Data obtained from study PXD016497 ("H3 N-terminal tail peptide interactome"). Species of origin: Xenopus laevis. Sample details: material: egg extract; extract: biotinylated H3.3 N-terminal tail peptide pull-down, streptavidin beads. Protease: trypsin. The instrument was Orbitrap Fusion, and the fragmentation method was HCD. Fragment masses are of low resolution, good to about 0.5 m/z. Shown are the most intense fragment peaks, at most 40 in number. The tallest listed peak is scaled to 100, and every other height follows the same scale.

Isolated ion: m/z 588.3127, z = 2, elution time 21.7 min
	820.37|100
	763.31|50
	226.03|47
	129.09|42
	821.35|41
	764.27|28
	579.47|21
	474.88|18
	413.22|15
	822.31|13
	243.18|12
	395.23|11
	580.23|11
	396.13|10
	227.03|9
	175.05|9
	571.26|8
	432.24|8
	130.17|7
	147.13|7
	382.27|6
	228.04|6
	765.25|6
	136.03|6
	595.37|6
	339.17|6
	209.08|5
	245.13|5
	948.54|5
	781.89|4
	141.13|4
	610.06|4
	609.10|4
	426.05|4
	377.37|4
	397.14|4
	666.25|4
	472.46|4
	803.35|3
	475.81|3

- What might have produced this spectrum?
  [Acetyl]-ANKGPAYGLSR [99%]

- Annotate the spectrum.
  175.05 y1
432.24 y4
595.37 y5
666.25 y6
763.31 y7
382.27 y7++
820.37 y8
948.54 y9
474.88 y9++
228.04 b2
413.22 b4
245.13 y2-NH3
803.35 y8-NH3
339.17 b3-NH3
395.23 b4-H2O
579.47 parent-H2O++
136.03 Y immonium
764.27 y7 isotope
821.35 y8 isotope

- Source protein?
  Transgelin (tagln2.L, A0A1L8FCQ5), residues 2 to 12 (shared; other genes: 1).

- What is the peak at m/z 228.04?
  At m/z 228.04 the ion is b2, which denotes the first 2 residues (AN), charge 1+.

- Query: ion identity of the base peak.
  The peak at m/z 820.37 belongs to y8, i.e. the last 8 residues (GPAYGLSR), charge 1+.